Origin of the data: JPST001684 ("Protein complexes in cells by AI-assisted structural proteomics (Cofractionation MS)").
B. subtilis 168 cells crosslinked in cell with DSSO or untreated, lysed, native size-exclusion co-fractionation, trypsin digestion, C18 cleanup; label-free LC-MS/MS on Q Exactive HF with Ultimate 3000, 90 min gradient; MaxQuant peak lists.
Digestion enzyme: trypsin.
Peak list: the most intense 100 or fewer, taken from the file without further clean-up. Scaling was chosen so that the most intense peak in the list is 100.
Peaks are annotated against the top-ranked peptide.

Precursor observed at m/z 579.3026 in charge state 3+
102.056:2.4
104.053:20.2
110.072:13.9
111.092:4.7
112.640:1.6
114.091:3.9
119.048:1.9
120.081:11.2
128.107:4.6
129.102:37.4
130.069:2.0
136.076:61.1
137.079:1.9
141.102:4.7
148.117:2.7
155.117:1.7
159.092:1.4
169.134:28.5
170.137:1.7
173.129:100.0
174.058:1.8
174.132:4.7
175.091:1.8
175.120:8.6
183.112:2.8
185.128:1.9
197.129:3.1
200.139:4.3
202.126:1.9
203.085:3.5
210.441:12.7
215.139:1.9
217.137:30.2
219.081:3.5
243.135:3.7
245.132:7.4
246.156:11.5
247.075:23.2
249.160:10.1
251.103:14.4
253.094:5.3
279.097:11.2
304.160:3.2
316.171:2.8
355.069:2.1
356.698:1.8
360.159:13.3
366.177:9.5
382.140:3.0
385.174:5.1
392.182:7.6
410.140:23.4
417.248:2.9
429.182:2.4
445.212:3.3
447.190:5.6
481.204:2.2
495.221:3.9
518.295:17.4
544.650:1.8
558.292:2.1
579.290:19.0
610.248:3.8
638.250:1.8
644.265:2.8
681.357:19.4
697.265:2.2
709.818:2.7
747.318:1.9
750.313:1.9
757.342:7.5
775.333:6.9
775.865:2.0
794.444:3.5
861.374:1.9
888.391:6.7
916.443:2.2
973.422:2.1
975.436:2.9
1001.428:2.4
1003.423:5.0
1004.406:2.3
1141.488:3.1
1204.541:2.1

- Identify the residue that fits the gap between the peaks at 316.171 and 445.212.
  That is a gap of 129.041, so it matches glutamate (E) (residue mass 129.043).

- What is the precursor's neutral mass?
  1734.886 Da, from (m/z − 1.00728) × 3.

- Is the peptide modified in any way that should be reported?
  None.

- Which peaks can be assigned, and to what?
  102.056  imm(E)
104.053  imm(M)
136.076  imm(Y)
137.079  imm(Y) isotope
175.091  a(2)
175.120  y(1)
203.085  b(2)
304.160  y(2)
316.171  b(3)
385.174  int PSAE
417.248  y(3)
445.212  b(4)
518.295  y(4)
558.292  b(5)
681.357  y(5)
794.444  y(6)

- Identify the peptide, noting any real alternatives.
  1. MALELPSAEIYTIER [99%]

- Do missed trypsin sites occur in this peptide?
  No site was missed.

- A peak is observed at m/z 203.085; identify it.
  Ion: b(2). m/z: 203.085. Corresponds to the first 2 residues (MA), charge 1+.

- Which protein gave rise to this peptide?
  tRNA 5-hydroxyuridine methyltransferase (trmR, O32036), residues 72 to 86.

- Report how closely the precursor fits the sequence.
  theoretical_mz=579.3027; error=-0.1 ppm.